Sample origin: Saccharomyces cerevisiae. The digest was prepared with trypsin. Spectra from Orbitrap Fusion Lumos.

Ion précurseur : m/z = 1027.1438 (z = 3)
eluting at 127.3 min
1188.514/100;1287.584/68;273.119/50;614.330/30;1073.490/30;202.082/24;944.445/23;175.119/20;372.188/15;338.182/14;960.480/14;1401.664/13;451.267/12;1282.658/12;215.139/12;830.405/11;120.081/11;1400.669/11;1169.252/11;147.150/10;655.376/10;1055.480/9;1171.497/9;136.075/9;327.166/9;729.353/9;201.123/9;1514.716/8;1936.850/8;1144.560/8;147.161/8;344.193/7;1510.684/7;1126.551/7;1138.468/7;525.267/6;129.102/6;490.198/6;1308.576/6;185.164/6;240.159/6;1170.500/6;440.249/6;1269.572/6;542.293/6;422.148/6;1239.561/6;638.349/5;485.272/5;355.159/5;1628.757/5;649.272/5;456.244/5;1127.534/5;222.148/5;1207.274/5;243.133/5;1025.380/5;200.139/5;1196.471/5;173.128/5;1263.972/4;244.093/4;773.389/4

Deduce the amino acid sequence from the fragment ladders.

A precursor at m/z 1027.1438 with charge 3+ means a neutral mass of 3078.410 Da.

From the C-terminus, the y series, with water plus one proton (19.018) as its origin:
y1 175.119: +156.101 = R
y2 338.182: +163.063 = Y
y3 451.267: +113.085 = L/I
y4 614.330: +163.063 = Y
y5 729.353: +115.023 = D
y6 830.405: +101.052 = T
y7 944.445: +114.040 = N
y8 1073.490: +129.045 = E
y9 1188.514: +115.024 = D
y10 1287.584: +99.070 = V
y11 1400.669: +113.085 = L/I
y12 1514.716: +114.047 = N
y13 1628.757: +114.041 = N
Remaining mass between the last y ion and MH+: 1450.66 = residues not identified by this step

b ladder (N-terminus first), start = proton (1.007):
b2 202.082: +201.075 = maybe N + S; order not shown
b3 273.119: +71.037 = A
b4 372.188: +99.069 = V
b5 485.272: +113.084 = L/I
b6 542.293: +57.021 = G
b7 655.376: +113.083 = L/I
b ion 1144.560: +489.184 = residues not identified by this step

b 1144.560 plus y 1628.757 differs from the neutral mass plus two protons by 307.11 = maybe C(+57.02) + F; order not shown

Combined: [201.075]AVLGL[489.184][307.11]NNLVDENTDYLYR. These steps give only the mass of each gap. Mass does not tell L from I, so L stands for either.

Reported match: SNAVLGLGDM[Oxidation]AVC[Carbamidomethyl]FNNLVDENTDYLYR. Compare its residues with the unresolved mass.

Gap 201.075 -> SN (201.075)
Gap 489.184 -> GDM[Oxidation]AV (489.189)
Gap 307.11 -> C[Carbamidomethyl]F (307.099)
Whole peptide: calculated 3078.406 Da, measured 3078.410.

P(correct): 99%
Annotated peaks: immonium F 120.081 | immonium Y 136.075 | y1 175.119 | b2 202.082 | internal-EN 244.093 | b3 273.119 | y2 338.182 | a4 344.193 | b4-17 355.159 | b4 372.188 | internal-C[Carbamidomethyl]FN 422.148 | y3 451.267 | b5 485.272 | b6-17 525.267 | b6 542.293 | y4 614.330 | b7-17 638.349 | b7 655.376 | y5 729.353 | y6 830.405 | y7 944.445 | y8-18 1055.480 | y8 1073.490 | b12-18 1126.551 | b12-17 1127.534 | b12 1144.560 | y9-18 1170.500 | y9-17 1171.497 | y9 1188.514 | y21^2+ 1269.572 | y10 1287.584 | y11 1400.669 | y11 M+1 1401.664 | y12 1514.716 | y13 1628.757